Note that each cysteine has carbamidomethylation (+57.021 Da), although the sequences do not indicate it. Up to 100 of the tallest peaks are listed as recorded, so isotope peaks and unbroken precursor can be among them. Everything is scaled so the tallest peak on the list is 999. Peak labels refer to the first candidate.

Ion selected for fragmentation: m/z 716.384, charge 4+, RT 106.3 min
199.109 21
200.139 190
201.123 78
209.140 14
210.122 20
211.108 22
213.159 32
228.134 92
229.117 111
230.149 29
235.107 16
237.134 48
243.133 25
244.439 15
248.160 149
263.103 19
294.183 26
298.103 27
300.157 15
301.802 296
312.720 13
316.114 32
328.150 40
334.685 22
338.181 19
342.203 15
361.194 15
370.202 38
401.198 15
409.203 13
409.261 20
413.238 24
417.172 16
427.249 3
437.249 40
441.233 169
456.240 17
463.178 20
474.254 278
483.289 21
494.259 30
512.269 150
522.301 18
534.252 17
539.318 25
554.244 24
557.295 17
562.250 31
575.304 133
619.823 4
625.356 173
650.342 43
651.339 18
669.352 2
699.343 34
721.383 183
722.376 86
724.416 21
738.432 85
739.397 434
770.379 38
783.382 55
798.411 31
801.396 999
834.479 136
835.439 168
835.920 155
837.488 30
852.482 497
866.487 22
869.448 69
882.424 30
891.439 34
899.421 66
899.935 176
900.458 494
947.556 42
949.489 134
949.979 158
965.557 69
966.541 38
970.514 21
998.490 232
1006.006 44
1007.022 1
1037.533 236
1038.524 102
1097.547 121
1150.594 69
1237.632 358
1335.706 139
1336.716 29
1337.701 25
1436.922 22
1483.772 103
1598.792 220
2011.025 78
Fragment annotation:
ion	m/z
y2 +TK	248.160
y4 +PE	474.254
y5 +T	575.304
y7 +PE	801.396
y7++	401.198
y8 +V	900.458
y9 +H	1037.533
y10 +L	1150.594
y11 +S	1237.632
y13 +FV	1483.772
y14 +D	1598.792
y15++ +A	835.439
y15+++	557.295
y16++ +E	899.935
y17++ +V	949.489
y18 +L	2011.025
y18++	1006.006
b2 +QV	228.134
b5 +PTL	539.318
b7 +EA	739.397
b8 +L	852.482
b9 +L	965.557
y2-H2O	230.149
y4-H2O	456.240
y4-NH3++	229.117
y7-H2O	783.382
y16-NH3++	891.439
b2-H2O	210.122
b2-NH3	211.108
b4-NH3	409.203
b5-NH3	522.301
b6-H2O	650.342
b7-H2O	721.383
b7-NH3	722.376
b8-H2O	834.479
b9-H2O	947.556
a2	200.139
PT internal	199.109
SL internal	201.123
HV-CO internal	209.140
LV internal	213.159
DF-CO internal	235.107
HV internal	237.134
LE internal	243.133
DF internal	263.103
EAD-H2O internal	298.103
VEA internal	300.157
EAD internal	316.114
PET internal	328.150
SLH internal	338.181
LVE internal	342.203
LVEA internal	413.238
VSLH internal	437.249
PTLE internal	441.233
EADF internal	463.178
PTLEA internal	512.269
PETPE internal	554.244
PTLEAL internal	625.356
Shortlist:
* QVPTLEALLVEADFVSLHVPETPETK (confidence 0.99)
Modifications: none
Molecular formula: C130H208N30O42
Calculated monoisotopic mass: 2861.5062 Da
Intensity explained: 77%
Organism: Sordaria macrospora

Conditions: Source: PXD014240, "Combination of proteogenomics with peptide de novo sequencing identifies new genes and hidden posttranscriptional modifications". Taxon: Sordaria macrospora. Experimental condition: strain: R19027 (wild type); genotype: wild type; genome: PRJNA391581; material: mycelium; time: 7 days; medium: BMM liquid medium; method: trypsin digestion, pH 8. The protease here was trypsin.